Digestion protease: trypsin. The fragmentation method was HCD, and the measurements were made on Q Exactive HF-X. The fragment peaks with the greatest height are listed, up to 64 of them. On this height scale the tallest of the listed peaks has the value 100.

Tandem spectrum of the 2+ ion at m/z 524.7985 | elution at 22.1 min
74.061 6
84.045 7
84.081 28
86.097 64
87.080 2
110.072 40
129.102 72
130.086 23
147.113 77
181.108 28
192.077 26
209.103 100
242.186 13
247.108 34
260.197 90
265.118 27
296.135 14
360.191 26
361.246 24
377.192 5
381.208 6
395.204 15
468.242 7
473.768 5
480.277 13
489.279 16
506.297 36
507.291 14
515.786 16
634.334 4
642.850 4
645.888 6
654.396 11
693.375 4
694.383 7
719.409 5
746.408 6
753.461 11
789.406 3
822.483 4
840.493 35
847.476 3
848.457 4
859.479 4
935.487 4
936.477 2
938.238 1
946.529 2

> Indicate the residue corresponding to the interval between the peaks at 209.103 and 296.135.
Observed difference: 87.032. Matching residue: serine (S). Residue mass: 87.032.

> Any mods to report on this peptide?
No modifications to list.

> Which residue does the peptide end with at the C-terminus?
Lysine, symbol K.

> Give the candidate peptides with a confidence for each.
AHSVLSGHLK (99%)

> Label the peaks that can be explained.
Imm-K-NH3	84.081
Imm-L/I	86.097
Imm-H	110.072
y1-H2O	129.102
y1-NH3	130.086
y1	147.113
a2	181.108
b2	209.103
y2-H2O	242.186
y2	260.197
b3	296.135
b4-H2O	377.192
b4	395.204
y9-H2O++	480.277
y9++	489.279
b7-H2O	634.334
y6	654.396
y7	753.461
b8	789.406
y8-H2O	822.483
y8	840.493

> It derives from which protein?
RecQ-like DNA helicase BLM (Blm, O88700), residues 1182 to 1191.

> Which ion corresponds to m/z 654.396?
m/z 654.396 is assigned as y6, that is, the last 6 residues (LSGHLK), charge 1+.

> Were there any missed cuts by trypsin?
No missed cleavages.